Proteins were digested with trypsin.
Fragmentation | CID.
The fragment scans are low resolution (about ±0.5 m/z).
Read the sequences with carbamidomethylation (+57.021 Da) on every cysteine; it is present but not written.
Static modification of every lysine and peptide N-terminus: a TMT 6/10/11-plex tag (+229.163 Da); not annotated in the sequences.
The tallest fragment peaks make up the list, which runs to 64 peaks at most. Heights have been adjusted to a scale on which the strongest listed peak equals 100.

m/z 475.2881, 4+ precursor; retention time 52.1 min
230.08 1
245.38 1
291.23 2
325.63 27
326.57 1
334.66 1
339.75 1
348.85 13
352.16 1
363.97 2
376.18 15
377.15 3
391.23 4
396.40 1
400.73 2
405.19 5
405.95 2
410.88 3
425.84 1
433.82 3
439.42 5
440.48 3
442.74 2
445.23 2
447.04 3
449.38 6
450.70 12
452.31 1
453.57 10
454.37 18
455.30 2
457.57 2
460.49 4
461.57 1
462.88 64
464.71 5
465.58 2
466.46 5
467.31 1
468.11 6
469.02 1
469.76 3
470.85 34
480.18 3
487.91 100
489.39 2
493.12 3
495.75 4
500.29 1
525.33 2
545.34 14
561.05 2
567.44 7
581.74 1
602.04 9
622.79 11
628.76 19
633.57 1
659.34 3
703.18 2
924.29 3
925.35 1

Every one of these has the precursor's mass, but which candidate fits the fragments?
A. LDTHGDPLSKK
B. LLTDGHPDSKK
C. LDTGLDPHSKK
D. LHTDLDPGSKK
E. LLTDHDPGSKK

Answer: D
Looking at matched b and y ions, we get 8 for A, 5 for B, 5 for C, 17 for D and 11 for E.

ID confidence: 99%
Fragment matches: y1 376.18, y3^2 410.88, y4^2 439.42, y5^2 487.91, y5^3 325.63, y6^2 545.34, y7^2 602.04, y8^2 659.34, b2 480.18, b4^2 348.85, b5^2 405.19, b6^2 462.88, prec-18^4 470.85, y1 13C 377.15